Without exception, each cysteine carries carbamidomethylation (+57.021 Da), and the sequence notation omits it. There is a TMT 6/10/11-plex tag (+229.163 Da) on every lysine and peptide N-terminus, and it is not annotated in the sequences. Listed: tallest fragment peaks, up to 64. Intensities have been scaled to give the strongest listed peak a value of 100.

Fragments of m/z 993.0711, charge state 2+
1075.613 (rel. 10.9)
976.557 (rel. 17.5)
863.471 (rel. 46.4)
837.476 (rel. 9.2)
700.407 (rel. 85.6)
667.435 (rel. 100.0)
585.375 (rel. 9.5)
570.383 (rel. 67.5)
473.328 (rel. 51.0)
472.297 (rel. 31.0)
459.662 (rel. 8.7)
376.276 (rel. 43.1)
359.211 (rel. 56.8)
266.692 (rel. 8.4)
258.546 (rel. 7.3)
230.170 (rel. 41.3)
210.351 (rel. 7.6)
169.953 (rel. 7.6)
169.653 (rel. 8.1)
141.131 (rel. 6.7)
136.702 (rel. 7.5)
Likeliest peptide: ELLDYIVNEPPPK - almost certain
Theoretical neutral mass: 1984.1287 Da
Precursor neutral mass: 1984.128 Da
Termini: one end was not made by the enzyme
Residues the ladder does not order: N8-E9
Fragment matches:
1075.613 (rel. 10.9) = b7
976.557 (rel. 17.5) = b6
863.471 (rel. 46.4) = b5
837.476 (rel. 9.2) = ?
700.407 (rel. 85.6) = b4
667.435 (rel. 100.0) = y4
585.375 (rel. 9.5) = b3
570.383 (rel. 67.5) = y3
473.328 (rel. 51.0) = y2
472.297 (rel. 31.0) = b2
459.662 (rel. 8.7) = ?
376.276 (rel. 43.1) = y1
359.211 (rel. 56.8) = b1
266.692 (rel. 8.4) = ?
258.546 (rel. 7.3) = ?
230.170 (rel. 41.3) = tag ion
210.351 (rel. 7.6) = ?
169.953 (rel. 7.6) = ?
169.653 (rel. 8.1) = ?
141.131 (rel. 6.7) = ?
136.702 (rel. 7.5) = ?

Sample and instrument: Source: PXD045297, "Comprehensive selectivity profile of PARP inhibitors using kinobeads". Sampled organism(s): Homo sapiens. Experimental condition: material: lysate mix of HEK293, K-562, HepG2 cells and placenta; method: kinobeads pull-down, TMT labelled. Peptides were generated by digestion with trypsin.